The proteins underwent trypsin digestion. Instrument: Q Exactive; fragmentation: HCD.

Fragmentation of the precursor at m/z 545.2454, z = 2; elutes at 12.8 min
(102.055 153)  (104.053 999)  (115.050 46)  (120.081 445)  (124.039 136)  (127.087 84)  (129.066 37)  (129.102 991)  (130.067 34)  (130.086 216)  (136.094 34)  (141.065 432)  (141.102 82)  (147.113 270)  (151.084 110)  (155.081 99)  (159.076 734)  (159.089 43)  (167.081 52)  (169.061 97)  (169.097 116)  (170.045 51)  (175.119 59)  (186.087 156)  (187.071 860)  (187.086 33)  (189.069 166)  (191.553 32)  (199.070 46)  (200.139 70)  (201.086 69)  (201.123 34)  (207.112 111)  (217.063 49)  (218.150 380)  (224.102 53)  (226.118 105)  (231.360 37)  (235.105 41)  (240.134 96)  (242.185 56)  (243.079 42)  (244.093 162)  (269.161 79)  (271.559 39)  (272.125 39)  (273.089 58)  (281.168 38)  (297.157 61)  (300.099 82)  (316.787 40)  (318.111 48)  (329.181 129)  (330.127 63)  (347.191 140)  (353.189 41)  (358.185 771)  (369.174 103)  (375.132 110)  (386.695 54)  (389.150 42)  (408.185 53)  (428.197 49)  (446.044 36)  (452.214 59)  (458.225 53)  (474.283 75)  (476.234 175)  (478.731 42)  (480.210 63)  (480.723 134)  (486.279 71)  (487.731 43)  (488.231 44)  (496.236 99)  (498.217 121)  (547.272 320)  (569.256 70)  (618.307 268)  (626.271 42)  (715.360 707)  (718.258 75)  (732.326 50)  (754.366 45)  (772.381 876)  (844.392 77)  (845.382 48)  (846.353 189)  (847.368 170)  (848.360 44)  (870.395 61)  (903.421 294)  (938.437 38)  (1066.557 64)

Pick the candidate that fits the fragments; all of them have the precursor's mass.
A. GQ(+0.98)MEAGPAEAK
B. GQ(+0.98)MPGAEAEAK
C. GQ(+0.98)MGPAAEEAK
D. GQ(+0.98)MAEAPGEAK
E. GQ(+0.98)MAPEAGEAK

Answer C: GQ(+0.98)MGPAAEEAK. Match counts for b and y ions: 9 for A, 11 for B, 15 for C, 10 for D and 10 for E.

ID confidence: 95%
Ion assignments: y1 at 147.113, y2 at 218.150, y3 at 347.191, y4 at 476.234, y5 at 547.272, y6 at 618.307, y7 at 715.360, y7 2+ at 358.185, y8 at 772.381, y8 2+ at 386.695, y9 at 903.421, y9 2+ at 452.214, b2 at 187.071, b3 at 318.111, b4 at 375.132, y1-H2O at 129.102, y1-NH3 at 130.086, y2-H2O at 200.139, y2-NH3 at 201.123, y3-H2O at 329.181, y4-H2O at 458.225, y8-H2O at 754.366, b2-H2O at 169.061, b2-NH3 at 170.045, b3-H2O at 300.099, a2 at 159.076, int. GP-CO at 127.087, int. PA-CO at 141.102, int. GP at 155.081, int. PA at 169.097, int. MG at 189.069, int. AE at 201.086, int. GPA at 226.118, int. PAA at 240.134, int. AAE at 272.125, int. GPAA at 297.157, int. AEE at 330.127, int. PAAE at 369.174, int. PAAEE at 498.217, int. PAAEEA at 569.256, E immonium at 102.055, M immonium at 104.053